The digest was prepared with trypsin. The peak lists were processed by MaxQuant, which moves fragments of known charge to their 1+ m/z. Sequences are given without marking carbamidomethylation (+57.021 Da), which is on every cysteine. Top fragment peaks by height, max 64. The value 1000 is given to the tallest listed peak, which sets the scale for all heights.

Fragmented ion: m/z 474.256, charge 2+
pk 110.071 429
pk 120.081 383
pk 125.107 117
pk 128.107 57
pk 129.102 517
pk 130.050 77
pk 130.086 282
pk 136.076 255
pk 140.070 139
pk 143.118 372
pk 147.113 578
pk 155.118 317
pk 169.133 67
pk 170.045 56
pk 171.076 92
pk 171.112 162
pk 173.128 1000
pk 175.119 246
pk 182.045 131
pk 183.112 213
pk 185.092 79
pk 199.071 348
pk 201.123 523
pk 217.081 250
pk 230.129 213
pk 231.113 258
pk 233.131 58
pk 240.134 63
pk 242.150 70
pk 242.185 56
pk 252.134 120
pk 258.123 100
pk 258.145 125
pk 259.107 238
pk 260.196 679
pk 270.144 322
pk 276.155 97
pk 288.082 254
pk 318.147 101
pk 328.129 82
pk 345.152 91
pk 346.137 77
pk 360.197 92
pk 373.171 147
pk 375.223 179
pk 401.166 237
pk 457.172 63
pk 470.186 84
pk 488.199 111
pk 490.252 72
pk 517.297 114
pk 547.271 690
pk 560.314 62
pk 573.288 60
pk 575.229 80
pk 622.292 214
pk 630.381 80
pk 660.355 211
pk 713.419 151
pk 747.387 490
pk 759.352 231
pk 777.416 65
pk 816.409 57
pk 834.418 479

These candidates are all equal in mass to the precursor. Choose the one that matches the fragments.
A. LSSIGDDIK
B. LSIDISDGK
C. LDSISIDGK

Option A, LSSIGDDIK. A count of matched b and y ions gives 10 for A, 4 for B and 3 for C.

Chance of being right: 0.99
Fragment ions: 147.113 is y1 +K, 260.196 is y2 +I, 375.223 is y3 +D, 490.252 is y4 +D, 547.271 is y5 +G, 660.355 is y6 +I, 747.387 is y7 +S, 834.418 is y8 +S, 201.123 is b2 +LS, 573.288 is b6, 129.102 is y1-H2O, 130.086 is y1-NH3, 242.185 is y2-H2O, 816.409 is y8-H2O, 183.112 is b2-H2O, 270.144 is b3-H2O, 173.128 is a2, 143.118 is internal IG-CO, 171.112 is internal IG, 240.134 is internal SIG-H2O, 258.145 is internal SIG, 288.082 is internal GDD, 373.171 is internal SIGD, 401.166 is internal IGDD